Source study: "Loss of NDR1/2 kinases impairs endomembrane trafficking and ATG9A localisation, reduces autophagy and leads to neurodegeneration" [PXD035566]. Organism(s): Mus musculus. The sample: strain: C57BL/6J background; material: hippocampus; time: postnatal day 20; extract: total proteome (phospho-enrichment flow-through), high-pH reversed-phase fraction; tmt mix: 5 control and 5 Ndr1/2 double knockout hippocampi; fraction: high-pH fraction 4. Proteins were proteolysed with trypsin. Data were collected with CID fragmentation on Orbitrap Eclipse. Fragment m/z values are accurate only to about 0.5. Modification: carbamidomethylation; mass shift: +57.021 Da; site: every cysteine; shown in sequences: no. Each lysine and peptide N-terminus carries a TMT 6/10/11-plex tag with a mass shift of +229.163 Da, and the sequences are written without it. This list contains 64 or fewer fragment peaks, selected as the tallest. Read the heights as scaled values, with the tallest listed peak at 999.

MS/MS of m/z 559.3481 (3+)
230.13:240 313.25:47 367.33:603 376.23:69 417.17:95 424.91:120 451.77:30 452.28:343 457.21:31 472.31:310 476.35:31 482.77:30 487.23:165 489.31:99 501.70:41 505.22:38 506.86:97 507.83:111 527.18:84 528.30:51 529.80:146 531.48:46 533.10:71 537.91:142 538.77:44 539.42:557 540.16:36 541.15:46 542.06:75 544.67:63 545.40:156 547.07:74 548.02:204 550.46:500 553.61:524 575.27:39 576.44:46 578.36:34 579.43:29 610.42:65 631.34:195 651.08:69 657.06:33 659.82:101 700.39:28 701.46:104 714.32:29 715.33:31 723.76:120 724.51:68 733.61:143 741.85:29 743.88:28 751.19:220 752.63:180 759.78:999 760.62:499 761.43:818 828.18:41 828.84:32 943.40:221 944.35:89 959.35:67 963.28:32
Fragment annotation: 367.33 y2^2+, 376.23 y1, 424.91 y3^2+, 457.21 b2, 472.31 b6^2+, 489.31 y4^2+, 610.42 y6^2+, 651.08 b7^2+, 733.61 y2, 943.40 b6, 944.35 b6 iso1
Candidates, best first:
- ARIEEDKK | 98%
Modifications: only the fixed ones | Monoisotopic mass: 1675.0237 Da | Precursor mass error: -0.7 ppm | Explained intensity: 19% | Bond coverage: 5 of 7 | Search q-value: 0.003 | Observed mass: 1675.022 Da